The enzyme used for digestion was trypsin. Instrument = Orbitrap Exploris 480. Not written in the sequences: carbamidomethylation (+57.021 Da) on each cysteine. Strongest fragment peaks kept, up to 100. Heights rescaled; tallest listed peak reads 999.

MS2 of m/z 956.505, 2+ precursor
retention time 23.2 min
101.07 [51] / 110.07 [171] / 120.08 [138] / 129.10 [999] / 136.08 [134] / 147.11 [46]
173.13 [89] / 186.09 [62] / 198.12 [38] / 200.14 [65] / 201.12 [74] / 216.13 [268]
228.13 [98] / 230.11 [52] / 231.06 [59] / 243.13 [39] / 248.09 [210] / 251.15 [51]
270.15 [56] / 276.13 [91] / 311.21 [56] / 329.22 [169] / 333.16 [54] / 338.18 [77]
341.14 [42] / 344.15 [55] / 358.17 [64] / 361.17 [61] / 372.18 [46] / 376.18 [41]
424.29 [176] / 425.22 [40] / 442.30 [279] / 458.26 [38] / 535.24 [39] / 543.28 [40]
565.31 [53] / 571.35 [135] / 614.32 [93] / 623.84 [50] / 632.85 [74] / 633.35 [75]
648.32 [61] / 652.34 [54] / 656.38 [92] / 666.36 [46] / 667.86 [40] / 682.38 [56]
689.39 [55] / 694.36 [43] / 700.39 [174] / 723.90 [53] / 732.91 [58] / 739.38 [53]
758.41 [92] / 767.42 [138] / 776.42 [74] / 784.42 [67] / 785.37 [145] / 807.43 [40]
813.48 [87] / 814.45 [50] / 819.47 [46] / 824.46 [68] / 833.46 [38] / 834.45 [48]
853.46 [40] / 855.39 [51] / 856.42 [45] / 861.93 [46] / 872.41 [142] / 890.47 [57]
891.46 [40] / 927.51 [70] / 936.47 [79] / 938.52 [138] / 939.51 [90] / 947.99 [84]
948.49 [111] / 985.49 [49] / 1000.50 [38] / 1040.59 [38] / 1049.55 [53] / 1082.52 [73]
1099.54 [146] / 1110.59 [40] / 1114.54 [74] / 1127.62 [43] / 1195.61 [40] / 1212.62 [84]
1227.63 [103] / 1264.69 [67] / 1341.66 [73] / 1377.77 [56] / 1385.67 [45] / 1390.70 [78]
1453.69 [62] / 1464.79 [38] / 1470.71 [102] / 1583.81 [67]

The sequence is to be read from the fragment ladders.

Precursor (2+) at m/z 956.505: neutral mass 1910.995 Da.

The y series goes from the C-terminus, and its starting value is water plus a proton (19.018):
y2 248.09: +229.07 = a mass that would fit D + N
y3 361.17: +113.08 = L/I
y5 535.24: +174.07 = tentatively S + S
y6 648.32: +113.08 = L/I
y7 785.37: +137.05 = H
y8 872.41: +87.04 = S
y9 985.49: +113.08 = L/I
y10 1099.54: +114.05 = N
y11 1212.62: +113.08 = L/I
y12 1341.66: +129.04 = E
y13 1470.71: +129.05 = E
y14 1583.81: +113.10 = L/I
Remainder from the last y ion to MH+: 328.19 = an unresolved gap

b ions read from the N-terminal end; the starting point is a proton (1.007):
b2 201.12: +200.11 = a mass that would fit L/I + S, or T + V
b3 329.22: +128.10 = K
b4 442.30: +113.08 = L/I
b5 571.35: +129.05 = E
b6 700.39: +129.04 = E
b7 813.48: +113.09 = L/I
b8 927.51: +114.03 = N
b9 1040.59: +113.08 = L/I
b10 1127.62: +87.03 = S
b11 1264.69: +137.07 = H
b12 1377.77: +113.08 = L/I
b13 1464.79: +87.02 = S

From b 1464.79, y 361.17 and the neutral mass: 87.05 = S

What the steps support is [200.11 Da]KLEELNLSHLSSL[229.07 Da]; they leave the rest open. I and L are not distinguished.

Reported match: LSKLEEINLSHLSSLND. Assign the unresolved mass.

200.11 = LS (calculated 200.116)
229.07 = ND (calculated 229.070)
The peptide's calculated mass is 1910.995 Da.

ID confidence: firm
Fragment matches: imm H at 110.07; a2 at 173.13; int. SK-H2O at 198.12; int. IN-CO at 200.14; b2 at 201.12; int. SK at 216.13; int. IN at 228.13; y2-NH3 at 231.06; int. LE at 243.13; y2 at 248.09; int. HL at 251.15; b3-H2O at 311.21; b3 at 329.22; int. LSH at 338.18; y3-NH3 at 344.15; y3 at 361.17; int. LEE at 372.18; b4-H2O at 424.29; int. SHLS at 425.22; b4 at 442.30; int. SKLE at 458.26; y5 at 535.24; b5 at 571.35; b11-H2O^2 at 623.84; b11^2 at 632.85; b11^2 13C at 633.35; y6 at 648.32; b6-H2O at 682.38; b12^2 at 689.39; b6 at 700.39; b13-H2O^2 at 723.90; b13^2 at 732.91; b14-H2O^2 at 767.42; b14^2 at 776.42; y7 at 785.37; b7 at 813.48; b15-NH3^2 at 824.46; y8-NH3 at 855.39; y8 at 872.41; y16-NH3^2 at 891.46; b8 at 927.51; precursor-NH3^2 at 947.99; precursor-NH3^2 13C at 948.49; y9 at 985.49; b9 at 1040.59; y10-NH3 at 1082.52; y10 at 1099.54; b10-NH3 at 1110.59; b10 at 1127.62; y11-NH3 at 1195.61; y11 at 1212.62; b11 at 1264.69; y12 at 1341.66; b12 at 1377.77; y13-NH3 at 1453.69; b13 at 1464.79; y13 at 1470.71; y14 at 1583.81